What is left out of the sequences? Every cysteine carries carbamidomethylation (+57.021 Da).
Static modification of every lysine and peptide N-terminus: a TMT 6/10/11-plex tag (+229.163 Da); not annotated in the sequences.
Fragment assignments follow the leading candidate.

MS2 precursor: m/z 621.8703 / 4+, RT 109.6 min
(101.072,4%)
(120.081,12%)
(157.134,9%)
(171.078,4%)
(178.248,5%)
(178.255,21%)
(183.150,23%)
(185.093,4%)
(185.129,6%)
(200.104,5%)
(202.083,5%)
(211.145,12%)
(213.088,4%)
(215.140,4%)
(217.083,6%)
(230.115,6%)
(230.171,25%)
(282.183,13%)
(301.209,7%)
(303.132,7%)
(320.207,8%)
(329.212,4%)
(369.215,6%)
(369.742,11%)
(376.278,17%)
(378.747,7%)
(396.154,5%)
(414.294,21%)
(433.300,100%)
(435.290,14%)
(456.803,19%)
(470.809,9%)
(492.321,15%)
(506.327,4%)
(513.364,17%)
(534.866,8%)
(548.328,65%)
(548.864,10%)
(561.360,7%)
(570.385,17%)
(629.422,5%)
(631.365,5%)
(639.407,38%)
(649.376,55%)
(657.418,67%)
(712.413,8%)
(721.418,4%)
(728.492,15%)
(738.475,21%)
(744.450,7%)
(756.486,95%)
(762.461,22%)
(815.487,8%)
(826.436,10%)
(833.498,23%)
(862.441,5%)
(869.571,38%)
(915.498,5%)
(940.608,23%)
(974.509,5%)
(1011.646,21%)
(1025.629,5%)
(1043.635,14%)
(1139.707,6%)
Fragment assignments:
- 433.300: y2
- 756.486: b6
- 657.418: b5
- 548.328: y3
- 649.376: y4
- 639.407: b5-H2O
- 869.571: b7
- 230.171: tag ion
- 940.608: b8
- 183.150: internal PI-CO
- 833.498: y6
- 762.461: y5
- 738.475: b6-H2O
- 1011.646: b9
- 414.294: b2
- 570.385: b4
- 376.278: y1
- 513.364: b3
- 728.492: a6
- 1043.635: y8
- 282.183: internal PIA
- 211.145: internal PI
- 157.134: internal LA-CO
- 815.487: y6-H2O
- 744.450: y5-H2O
- 301.209: b1
- 303.132: internal TNS
- 185.129: internal LA
- 369.215: internal SPIA
- 1139.707: b10
- 230.115: internal QT
- 217.083: internal TD
- 631.365: y4-H2O
- 200.104: internal AQ
- 629.422: a5
- 202.083: internal NS
- 1025.629: y8-H2O
- 185.093: internal SP
- 101.072: imm Q
- 215.140: internal LT
Best hit: ALVGSVLAAQTNSPIALTDGK
Probability correct: 99%
Next best: none
Mods: only the fixed ones; Chemical formula: C104[13C]8H192N26[15N]2O34; Precursor mass error: +6.3 ppm; Share of listed intensity explained: 80%; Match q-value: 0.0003; From protein: Putative cell wall binding repeat 2-containing protein (Dhaf_4483, B8FWI6); Location: 248-268; Protein's organism: Desulfitobacterium hafniense; Precursor neutral mass: 2483.452 Da; Termini: one end was not made by the enzyme; Order not shown by the fragments: T11-S13, P14-I15

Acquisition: Species: Desulfitobacterium hafniense DCB-2. Recorded for this sample: strain: DCB-2; material: cells; extract: OFF-Gel peptide fraction; fraction: 07. Digest: trypsin. Instrument = Orbitrap Fusion Lumos; fragmentation = HCD.